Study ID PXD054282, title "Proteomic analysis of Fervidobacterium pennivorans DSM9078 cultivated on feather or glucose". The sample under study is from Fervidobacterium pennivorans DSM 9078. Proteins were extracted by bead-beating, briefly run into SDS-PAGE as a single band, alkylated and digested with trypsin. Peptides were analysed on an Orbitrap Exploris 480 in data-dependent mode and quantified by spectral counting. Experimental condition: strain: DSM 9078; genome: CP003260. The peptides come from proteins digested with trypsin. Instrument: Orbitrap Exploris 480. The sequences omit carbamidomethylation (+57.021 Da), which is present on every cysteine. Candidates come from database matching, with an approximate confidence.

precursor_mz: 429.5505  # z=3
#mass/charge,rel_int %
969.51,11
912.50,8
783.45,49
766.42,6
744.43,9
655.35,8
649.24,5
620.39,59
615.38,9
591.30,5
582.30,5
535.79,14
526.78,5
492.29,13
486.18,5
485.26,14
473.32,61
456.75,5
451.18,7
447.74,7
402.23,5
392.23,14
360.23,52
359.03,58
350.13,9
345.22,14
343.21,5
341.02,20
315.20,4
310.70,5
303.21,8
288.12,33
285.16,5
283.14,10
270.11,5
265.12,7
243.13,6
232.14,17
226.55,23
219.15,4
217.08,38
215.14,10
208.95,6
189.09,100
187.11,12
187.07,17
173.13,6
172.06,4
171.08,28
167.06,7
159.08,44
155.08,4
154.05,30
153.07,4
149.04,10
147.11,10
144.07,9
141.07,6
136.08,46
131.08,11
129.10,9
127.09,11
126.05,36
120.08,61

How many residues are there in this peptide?
11 residues.

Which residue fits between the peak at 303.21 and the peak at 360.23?
The observed gap, 57.02, agrees with the residue mass of glycine (G), 57.02.

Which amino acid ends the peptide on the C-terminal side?
The residue is lysine (K).

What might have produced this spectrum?
SETGEYFIGRK
How sure: confident, 99%

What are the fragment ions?
120.08 = F immonium, 129.10 = y1-18, 131.08 = int TG-28, 136.08 = Y immonium, 141.07 = int TG-18, 147.11 = y1, 159.08 = int TG, 187.07 = int GE, 189.09 = a2, 217.08 = b2, 270.11 = int ETG-18, 288.12 = int ETG, 303.21 = y2, 310.70 = y5^2, 343.21 = y3-17, 350.13 = int GEY, 360.23 = y3, 392.23 = y6^2, 447.74 = y7-18^2, 451.18 = int TGEY, 456.75 = y7^2, 473.32 = y4, 485.26 = y8^2, 486.18 = b5-18, 526.78 = y9-18^2, 535.79 = y9^2, 591.30 = y10-18^2, 620.39 = y5, 649.24 = b6-18, 766.42 = y6-17, 783.45 = y6, 912.50 = y7, 969.51 = y8